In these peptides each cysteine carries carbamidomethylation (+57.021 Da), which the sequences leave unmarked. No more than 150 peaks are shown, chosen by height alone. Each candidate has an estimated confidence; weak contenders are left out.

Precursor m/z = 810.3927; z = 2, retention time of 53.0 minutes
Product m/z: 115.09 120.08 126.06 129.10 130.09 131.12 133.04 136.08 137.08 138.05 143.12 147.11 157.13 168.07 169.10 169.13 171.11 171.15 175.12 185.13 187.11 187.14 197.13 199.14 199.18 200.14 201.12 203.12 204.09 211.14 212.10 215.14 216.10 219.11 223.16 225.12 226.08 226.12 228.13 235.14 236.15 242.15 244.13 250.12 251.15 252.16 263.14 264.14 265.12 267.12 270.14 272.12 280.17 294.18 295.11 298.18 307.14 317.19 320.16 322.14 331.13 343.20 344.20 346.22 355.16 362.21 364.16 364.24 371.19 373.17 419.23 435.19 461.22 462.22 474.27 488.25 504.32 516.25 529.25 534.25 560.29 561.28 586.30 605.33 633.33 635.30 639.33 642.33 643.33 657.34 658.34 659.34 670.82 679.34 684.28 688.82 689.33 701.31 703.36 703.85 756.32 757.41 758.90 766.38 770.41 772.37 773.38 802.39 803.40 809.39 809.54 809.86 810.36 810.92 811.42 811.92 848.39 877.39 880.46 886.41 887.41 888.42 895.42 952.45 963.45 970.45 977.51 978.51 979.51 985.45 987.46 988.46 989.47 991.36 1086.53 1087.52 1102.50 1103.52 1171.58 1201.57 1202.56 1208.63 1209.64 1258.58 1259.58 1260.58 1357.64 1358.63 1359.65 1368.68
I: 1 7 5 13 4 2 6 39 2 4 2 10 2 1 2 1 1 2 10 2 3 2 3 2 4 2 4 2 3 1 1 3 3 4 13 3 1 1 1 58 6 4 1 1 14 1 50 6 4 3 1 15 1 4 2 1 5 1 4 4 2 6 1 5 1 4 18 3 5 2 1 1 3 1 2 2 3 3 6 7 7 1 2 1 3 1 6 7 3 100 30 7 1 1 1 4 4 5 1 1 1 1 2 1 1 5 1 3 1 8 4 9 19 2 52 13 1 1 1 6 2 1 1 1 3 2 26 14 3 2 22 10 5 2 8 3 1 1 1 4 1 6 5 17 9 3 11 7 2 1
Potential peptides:
  YVVGDVTNDPPVGCK | very strong, 99%
Mods: only the fixed ones | Elemental formula: C70H110N18O24S | Neutral mass: 1618.771 Da
Ion assignments: y1-18 = 129.10; y1-17 = 130.09; imm C(cam) = 133.04; imm Y = 136.08; imm Y iso1 = 137.08; y1 = 147.11; internal-PV-28 = 169.13; internal-VV-28 = 171.15; internal-PV = 197.13; internal-VV = 199.14; internal-VT = 201.12; internal-TN = 216.10; a2 = 235.14; a2 iso1 = 236.15; b2 = 263.14; b2 iso1 = 264.14; internal-VGD = 272.12; internal-PPV = 294.18; y2 = 307.14; internal-TND = 331.13; b3 = 362.21; y3 = 364.16; internal-VVGD = 371.19; internal-GDVT = 373.17; b4 = 419.23; b5-18 = 516.25; b5 = 534.25; y5 = 560.29; a6 = 605.33; b6 = 633.33; y6 = 657.34; y6 iso1 = 658.34; y6 iso2 = 659.34; y13-17^2 = 670.82; y7 = 772.37; y8 = 886.41; y8 iso1 = 887.41; y8 iso2 = 888.42; b9 = 963.45; y9 = 987.46; y9 iso1 = 988.46; y9 iso2 = 989.47; y10 = 1086.53; y10 iso1 = 1087.52; y12 = 1258.58; y12 iso1 = 1259.58; y12 iso2 = 1260.58; y13 = 1357.64; y13 iso1 = 1358.63

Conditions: Organism(s): Giardia lamblia ATCC 50803. Sample conditions: material: trophozoite cells; medium: TYI-S-33; strain: WB-C6; genotype: parental, metronidazole sensitive. For digestion, trypsin was used. The instrument was Q Exactive Plus, and the fragmentation method was HCD.